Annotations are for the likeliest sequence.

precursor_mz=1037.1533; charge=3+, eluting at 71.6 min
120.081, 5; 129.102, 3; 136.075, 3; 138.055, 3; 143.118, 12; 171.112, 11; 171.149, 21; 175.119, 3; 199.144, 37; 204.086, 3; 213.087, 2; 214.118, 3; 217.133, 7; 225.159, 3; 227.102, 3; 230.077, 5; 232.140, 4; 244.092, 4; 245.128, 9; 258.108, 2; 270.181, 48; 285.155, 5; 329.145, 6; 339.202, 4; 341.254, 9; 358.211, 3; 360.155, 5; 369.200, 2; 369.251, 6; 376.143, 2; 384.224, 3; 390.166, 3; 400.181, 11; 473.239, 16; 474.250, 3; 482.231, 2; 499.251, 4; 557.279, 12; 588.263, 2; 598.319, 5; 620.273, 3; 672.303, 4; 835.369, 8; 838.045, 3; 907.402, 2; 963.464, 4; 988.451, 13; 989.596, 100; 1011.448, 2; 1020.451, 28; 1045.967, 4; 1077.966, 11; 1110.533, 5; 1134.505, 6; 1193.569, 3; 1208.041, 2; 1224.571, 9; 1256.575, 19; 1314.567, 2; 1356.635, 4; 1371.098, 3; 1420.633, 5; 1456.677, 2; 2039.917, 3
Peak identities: 120.081 = F immonium | 136.075 = Y immonium | 143.118 = int(VA-CO) | 171.112 = int(VA) | 171.149 = a2 | 175.119 = y1 | 199.144 = b2 | 213.087 = int(DP) | 214.118 = int(VN) | 217.133 = int(PF-CO) | 227.102 = int(PE) | 230.077 = int(ND) | 232.140 = y2 | 245.128 = int(PF) | 270.181 = b3 | 285.155 = int(AVN) | 329.145 = int(VND) | 341.254 = a4 | 358.211 = int(PFI) | 360.155 = int(DPF) | 369.200 = y3 | 369.251 = b4 | 384.224 = int(VAVN) | 390.166 = int(PEY) | 400.181 = int(AVND) | 473.239 = int(DPFI) | 482.231 = y8++ | 557.279 = y5 | 598.319 = b6 | 620.273 = int(PEYMV) | 672.303 = y6 | 835.369 = y7 | 907.402 = y14++ | 963.464 = y8 | 988.451 = y16-CH4SO++ | 1011.448 = y16-H2O++ | 1020.451 = y16++ | 1045.967 = y17-CH4SO++ | 1077.966 = y17++ | 1110.533 = y9 | 1134.505 = y18++ | 1193.569 = y10-CH4SO | 1208.041 = y19++ | 1224.571 = y20-CH4SO++ | 1256.575 = y20++ | 1356.635 = y11-CH4SO | 1371.098 = y22++ | 1420.633 = y11
Sequences that fit: {"VVAVNDPFIDPEYMVYM(+15.99)FKYDSTHGR": 0.55, "VVAVNDPFIDPEYM(+15.99)VYMFKYDSTHGR": 0.45}
Too few site-determining ions to place the modification firmly.
Taxon: Homo sapiens

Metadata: The sample was sourced from Homo sapiens. Sample details: material: ejaculated spermatozoa. The sample was digested using trypsin. The spectra were recorded with HCD fragmentation.